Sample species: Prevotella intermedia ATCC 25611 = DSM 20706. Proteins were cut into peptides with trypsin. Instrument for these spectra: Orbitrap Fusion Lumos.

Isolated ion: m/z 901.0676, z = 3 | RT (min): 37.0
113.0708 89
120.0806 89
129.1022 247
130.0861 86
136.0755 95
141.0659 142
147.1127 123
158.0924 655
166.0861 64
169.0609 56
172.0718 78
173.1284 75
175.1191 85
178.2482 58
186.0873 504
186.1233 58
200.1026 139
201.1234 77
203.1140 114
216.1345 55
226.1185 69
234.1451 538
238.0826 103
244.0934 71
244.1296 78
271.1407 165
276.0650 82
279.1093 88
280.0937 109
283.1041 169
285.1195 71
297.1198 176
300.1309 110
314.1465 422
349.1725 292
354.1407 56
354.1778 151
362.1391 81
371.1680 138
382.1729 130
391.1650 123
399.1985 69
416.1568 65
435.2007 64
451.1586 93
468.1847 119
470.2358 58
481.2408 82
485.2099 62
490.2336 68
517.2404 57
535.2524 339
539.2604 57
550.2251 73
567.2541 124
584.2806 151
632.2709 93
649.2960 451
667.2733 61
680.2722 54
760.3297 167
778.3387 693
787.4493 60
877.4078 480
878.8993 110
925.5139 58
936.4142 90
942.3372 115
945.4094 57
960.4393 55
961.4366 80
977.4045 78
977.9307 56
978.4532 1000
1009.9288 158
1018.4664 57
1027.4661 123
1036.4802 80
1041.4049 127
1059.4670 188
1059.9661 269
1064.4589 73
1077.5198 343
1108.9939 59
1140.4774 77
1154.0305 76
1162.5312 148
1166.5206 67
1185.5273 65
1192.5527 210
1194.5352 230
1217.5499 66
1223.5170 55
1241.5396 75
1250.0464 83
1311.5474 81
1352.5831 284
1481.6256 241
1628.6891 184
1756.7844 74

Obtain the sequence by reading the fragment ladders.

The 3+ precursor ion, m/z 901.0676, has neutral mass 2700.181 Da.

With water plus a proton (19.018) as the starting point, the y ladder from the C-terminus reads:
y1 147.1127: +128.0949 = K
y2 234.1451: +87.0324 = S
y3 349.1725: +115.0274 = D
y4 535.2524: +186.0799 = W
y5 649.2960: +114.0436 = N
y6 778.3387: +129.0427 = E
y7 877.4078: +99.0691 = V
y8 978.4532: +101.0454 = T
y9 1077.5198: +99.0666 = V
y10 1192.5527: +115.0329 = D
y11 1352.5831: +160.0304 = C(+57.02)
y12 1481.6256: +129.0425 = E
y13 1628.6891: +147.0635 = F
y14 1756.7844: +128.0953 = K
How far from the last y ion to MH+? 944.40 = a gap of unknown composition

The b ladder begins at 1.007 (a proton) and is read from the N-terminus:
b2 186.0873: +185.0800 = perhaps A + N, or G + Q (order unknown)
b3 314.1465: +128.0592 = Q
b4 371.1680: +57.0215 = G
b5 485.2099: +114.0419 = N
b6 584.2806: +99.0707 = V
b? 945.4094: +361.1288 = a gap of unknown composition

So far the sequence reads (185.0800 Da)QGNV(361.1288 Da)KFEC(cam)DVTVENWDSK, with masses in place of the unread parts.

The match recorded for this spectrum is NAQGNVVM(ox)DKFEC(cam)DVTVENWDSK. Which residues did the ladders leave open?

185.0800 = NA (calculated 185.080)
361.1288 = VM(ox)D (calculated 361.131)
The peptide's calculated mass is 2700.180 Da.

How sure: 99%
Peak assignments:
  147.1127 y1
  234.1451 y2
  349.1725 y3
  535.2524 y4
  649.2960 y5
  778.3387 y6
  877.4078 y7
  978.4532 y8
  1077.5198 y9
  539.2604 y9^2+
  1192.5527 y10
  1352.5831 y11
  1481.6256 y12
  1628.6891 y13
  1756.7844 y14
  878.8993 y14^2+
  936.4142 y15^2+
  1009.9288 y16^2+
  1059.4670 y17^2+
  1108.9939 y18^2+
  1194.5352 y20^2+
  186.0873 b2
  314.1465 b3
  371.1680 b4
  485.2099 b5
  584.2806 b6
  945.4094 b9
  129.1022 y1-H2O
  130.0861 y1-NH3
  216.1345 y2-H2O
  166.0861 y3-H2O^2+
  517.2404 y4-H2O
  632.2709 y5-NH3
  760.3297 y6-H2O
  960.4393 y8-H2O
  961.4366 y8-NH3
  977.9307 y16-CH4SO^2+
  1027.4661 y17-CH4SO^2+
  1162.5312 y20-CH4SO^2+
  1185.5273 y20-H2O^2+
  1250.0464 y21-NH3^2+
  169.0609 b2-NH3
  297.1198 b3-NH3
  354.1407 b4-NH3
  468.1847 b5-NH3
  567.2541 b6-NH3
  158.0924 a2
  172.0718 internal GN
  173.1284 internal VT-CO
  200.1026 internal AQ
  201.1234 internal VT
  244.0934 internal EN
  244.1296 internal DK
  271.1407 internal GNV
  276.0650 internal C(cam)D
  300.1309 internal QGN
  362.1391 internal VM(ox)D
  391.1650 internal M(ox)DK
  399.1985 internal QGNV
  416.1568 internal NWD
  490.2336 internal VM(ox)DK
  120.0806 imm. F
  1059.9661 y17^2+ isotope